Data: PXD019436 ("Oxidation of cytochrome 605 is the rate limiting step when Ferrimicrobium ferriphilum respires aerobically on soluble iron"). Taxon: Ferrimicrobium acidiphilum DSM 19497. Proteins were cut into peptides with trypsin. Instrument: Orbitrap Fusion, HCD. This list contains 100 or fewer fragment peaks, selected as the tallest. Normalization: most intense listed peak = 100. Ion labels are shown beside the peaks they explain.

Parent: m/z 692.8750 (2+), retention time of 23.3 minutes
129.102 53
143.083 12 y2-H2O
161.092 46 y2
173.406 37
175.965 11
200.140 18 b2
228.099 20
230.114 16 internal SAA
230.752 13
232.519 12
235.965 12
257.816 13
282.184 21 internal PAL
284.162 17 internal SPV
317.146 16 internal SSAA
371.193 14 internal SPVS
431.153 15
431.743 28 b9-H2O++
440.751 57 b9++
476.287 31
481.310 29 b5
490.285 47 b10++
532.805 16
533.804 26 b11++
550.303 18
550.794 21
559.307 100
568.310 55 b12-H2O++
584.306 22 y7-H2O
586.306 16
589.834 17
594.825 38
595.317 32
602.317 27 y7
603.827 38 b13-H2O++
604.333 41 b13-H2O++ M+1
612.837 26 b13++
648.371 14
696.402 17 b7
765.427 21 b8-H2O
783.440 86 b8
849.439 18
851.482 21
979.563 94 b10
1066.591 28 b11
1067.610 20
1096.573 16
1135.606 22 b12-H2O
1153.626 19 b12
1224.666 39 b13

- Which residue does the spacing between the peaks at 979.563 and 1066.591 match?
  Measured gap 87.028 versus residue mass 87.032: a match to serine (S).

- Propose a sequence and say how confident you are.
  KAPALTNSPVSSAAA (near certain)

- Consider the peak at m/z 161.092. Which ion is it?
  Peak m/z 161.092 -> y2: the last 2 residues (AA), charge 1+.

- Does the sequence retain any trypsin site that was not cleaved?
  1 skipped, after K1.